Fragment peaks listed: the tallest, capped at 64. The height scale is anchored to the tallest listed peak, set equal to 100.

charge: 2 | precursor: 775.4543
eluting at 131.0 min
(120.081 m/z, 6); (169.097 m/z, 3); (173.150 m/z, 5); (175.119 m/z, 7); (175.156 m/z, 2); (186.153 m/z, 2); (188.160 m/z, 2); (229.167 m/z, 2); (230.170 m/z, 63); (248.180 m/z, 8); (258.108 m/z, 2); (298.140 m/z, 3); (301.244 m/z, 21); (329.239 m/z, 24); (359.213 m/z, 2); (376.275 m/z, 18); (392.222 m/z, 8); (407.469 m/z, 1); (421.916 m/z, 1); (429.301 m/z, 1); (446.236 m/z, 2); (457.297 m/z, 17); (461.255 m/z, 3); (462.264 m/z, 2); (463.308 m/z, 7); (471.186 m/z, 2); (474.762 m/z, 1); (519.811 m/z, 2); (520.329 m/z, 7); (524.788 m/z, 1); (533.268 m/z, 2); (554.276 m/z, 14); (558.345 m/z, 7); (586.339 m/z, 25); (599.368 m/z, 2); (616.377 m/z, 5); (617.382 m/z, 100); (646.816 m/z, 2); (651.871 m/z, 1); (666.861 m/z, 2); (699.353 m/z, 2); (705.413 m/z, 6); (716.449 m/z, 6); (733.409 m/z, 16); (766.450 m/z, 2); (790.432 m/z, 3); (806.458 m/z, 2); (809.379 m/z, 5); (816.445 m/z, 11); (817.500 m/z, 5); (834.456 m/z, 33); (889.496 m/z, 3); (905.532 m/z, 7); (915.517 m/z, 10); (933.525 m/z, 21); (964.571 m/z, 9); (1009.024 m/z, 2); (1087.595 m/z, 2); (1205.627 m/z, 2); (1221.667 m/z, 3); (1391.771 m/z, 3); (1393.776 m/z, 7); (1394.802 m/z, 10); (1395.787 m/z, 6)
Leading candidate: (+229.16)-VQEFTVPGSK(+229.16)
P(correct): 0.99
Modified residues: a TMT 6/10/11-plex tag on the N-terminus and a TMT 6/10/11-plex tag on K10
Molecular formula: C65[13C]8H118N14[15N]2O20
Monoisotopic mass: 1548.8917 Da
Explained intensity: 77%
Backbone bonds with an ion: 9 of 9
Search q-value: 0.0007
From protein: Fibronectin (FN1, P02751)
Location: 1582-1591
Measured neutral mass: 1548.894 Da
Cleavage: one end was not made by the enzyme
Peak identities:
- y4, 617.382
- cleaved tag, 230.170
- b5, 834.456
- b3, 586.339
- b1, 329.239
- a1, 301.244
- b6, 933.525
- y1, 376.275
- b2, 457.297
- b4, 733.409
- b5-H2O, 816.445
- b6-H2O, 915.517
- y7, 964.571
- a3, 558.345
- y2, 463.308
- y3, 520.329
- a6, 905.532
- a4, 705.413
- imm F, 120.081
- y5, 716.449
- y6, 817.500
- y9, 1221.667
- a5, 806.458
- QE internal, 258.108
- b8, 1087.595
- precursor-H2O++, 766.450
- y4-H2O, 599.368
- a2, 429.301

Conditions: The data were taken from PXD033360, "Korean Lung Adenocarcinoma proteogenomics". Source organism: Homo sapiens. The sample: material: lung tissue; clinical group: never-smoker lung adenocarcinoma without EGFR or ALK alteration; extract: tryptic peptides, high-pH reversed-phase fraction, global proteome; fraction: 5. Protein digestion was performed with trypsin. The measurements used Q Exactive as the mass spectrometer and HCD for fragmentation.